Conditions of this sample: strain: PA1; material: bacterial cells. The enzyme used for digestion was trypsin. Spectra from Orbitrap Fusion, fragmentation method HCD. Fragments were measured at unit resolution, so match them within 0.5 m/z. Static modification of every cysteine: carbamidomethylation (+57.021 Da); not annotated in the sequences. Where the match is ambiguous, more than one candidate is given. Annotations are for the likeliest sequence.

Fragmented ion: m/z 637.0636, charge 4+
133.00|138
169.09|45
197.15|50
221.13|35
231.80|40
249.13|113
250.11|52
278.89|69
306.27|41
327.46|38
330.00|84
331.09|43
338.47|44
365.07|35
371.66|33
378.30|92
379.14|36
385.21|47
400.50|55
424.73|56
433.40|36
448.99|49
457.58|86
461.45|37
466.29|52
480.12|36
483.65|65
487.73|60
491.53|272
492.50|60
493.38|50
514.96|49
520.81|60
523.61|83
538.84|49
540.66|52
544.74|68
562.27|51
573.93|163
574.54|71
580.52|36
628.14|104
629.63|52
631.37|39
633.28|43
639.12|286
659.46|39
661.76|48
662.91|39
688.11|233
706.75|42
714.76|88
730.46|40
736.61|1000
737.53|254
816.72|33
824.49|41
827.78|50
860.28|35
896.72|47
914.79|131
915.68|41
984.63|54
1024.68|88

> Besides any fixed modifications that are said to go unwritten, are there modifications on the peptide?
No modification to report.

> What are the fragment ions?
a2 (249.13); b5(2+) (330.00); b3 (433.40); b8(2+) (457.58); y13(3+) (491.53); y9(2+) (523.61); b4 (562.27); y10(2+) or y15(3+) (573.93); b5 (659.46); y12(2+) (688.11); y13(2+) (736.61)

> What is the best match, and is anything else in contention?
IYREPPASCPVETAPSCRLEGR
Conf.: high, 99%

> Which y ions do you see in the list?
y9, y12 and y13.